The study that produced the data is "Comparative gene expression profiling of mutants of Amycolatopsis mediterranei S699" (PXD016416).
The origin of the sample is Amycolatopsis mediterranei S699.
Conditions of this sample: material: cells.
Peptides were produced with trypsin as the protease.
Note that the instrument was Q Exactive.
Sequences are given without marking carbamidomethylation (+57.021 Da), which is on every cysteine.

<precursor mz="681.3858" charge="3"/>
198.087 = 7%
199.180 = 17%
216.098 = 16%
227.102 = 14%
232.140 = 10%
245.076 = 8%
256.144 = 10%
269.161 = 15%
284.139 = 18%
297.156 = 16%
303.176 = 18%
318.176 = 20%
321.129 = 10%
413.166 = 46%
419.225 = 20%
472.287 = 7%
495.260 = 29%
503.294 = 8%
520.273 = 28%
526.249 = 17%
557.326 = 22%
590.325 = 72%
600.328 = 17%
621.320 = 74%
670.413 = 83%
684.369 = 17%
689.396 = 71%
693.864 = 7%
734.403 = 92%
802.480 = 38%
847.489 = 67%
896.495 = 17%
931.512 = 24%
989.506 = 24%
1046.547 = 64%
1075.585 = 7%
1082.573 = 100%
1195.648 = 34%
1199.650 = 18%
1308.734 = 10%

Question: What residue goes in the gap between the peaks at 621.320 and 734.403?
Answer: The difference is 113.083, which corresponds to leucine or isoleucine (L/I), residue mass 113.084.

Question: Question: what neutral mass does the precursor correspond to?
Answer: 2041.136 Da; that is (m/z − 1.00728) times 3.

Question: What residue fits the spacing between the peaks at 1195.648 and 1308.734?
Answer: The separation is 113.086, consistent with leucine or isoleucine (L/I) at residue mass 113.084.

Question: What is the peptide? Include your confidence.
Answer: KLESVLPEADIIITTTGNK (prob. 99%)

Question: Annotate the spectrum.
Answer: y3 = 318.176, y4 = 419.225, y5 = 520.273, y6 = 621.320, y7 = 734.403, y8 = 847.489, y10 = 1075.585, b5 = 557.326, b6 = 670.413, b8 = 896.495, b10 = 1082.573, b11 = 1195.648, b12 = 1308.734, PE internal = 227.102, PEAD internal = 413.166, PEADI internal = 526.249

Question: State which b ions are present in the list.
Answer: b5, b6, b8, b10, b11 and b12.